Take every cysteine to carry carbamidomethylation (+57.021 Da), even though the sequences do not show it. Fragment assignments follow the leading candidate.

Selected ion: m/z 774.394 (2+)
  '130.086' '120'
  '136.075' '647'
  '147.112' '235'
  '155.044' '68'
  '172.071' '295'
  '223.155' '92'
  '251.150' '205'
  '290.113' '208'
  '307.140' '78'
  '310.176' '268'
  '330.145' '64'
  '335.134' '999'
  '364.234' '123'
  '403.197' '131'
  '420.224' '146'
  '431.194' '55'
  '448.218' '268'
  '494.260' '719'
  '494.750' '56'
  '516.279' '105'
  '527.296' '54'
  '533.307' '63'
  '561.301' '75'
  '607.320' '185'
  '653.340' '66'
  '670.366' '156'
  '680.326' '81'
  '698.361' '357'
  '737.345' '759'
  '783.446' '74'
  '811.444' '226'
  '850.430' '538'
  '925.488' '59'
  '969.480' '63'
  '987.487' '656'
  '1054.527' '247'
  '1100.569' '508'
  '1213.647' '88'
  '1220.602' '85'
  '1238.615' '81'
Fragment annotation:
  147.11 y1 +K
  310.18 y2 +Y
  494.26 y4 +PS
  680.33 y6 +GE
  737.35 y7 +G
  850.43 y8 +I
  987.49 y9 +H
  1100.57 y10 +L
  1213.65 y11 +I
  172.07 b2 +GN
  335.13 b3 +Y
  448.22 b4 +I
  561.30 b5 +L
  698.36 b6 +H
  811.44 b7 +I
  925.49 b9 +GG
  1054.53 b10 +E
  1238.62 b12 +PS
  130.09 y1-17
  969.48 y9-18
  155.04 b2-17
  431.19 b4-17
  1220.60 b12-18
  307.14 a3
  420.22 a4
  533.31 a5
  670.37 a6
  783.45 a7
  223.16 int. LH-28
  251.15 int. LH
  364.23 int. ILH
  527.30 int. YILH
  136.08 Y immonium
Sequence: GNYILHIGGEPSYK - 99%
PTMs: none
Chemical formula: C71H106N18O21
Theoretical neutral mass: 1546.7780 Da
Cleavages seen: 11 of 13
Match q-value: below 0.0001
Organism: Flavobacterium johnsoniae
Measured neutral mass: 1546.773 Da

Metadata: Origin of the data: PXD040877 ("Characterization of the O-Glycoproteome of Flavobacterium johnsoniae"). Biological source: Flavobacterium johnsoniae UW101. The sample: strain: UW101; extract: SDS-PAGE gel bands, trypsin digest. Cleaved with trypsin. Note that the instrument was Orbitrap Fusion Lumos.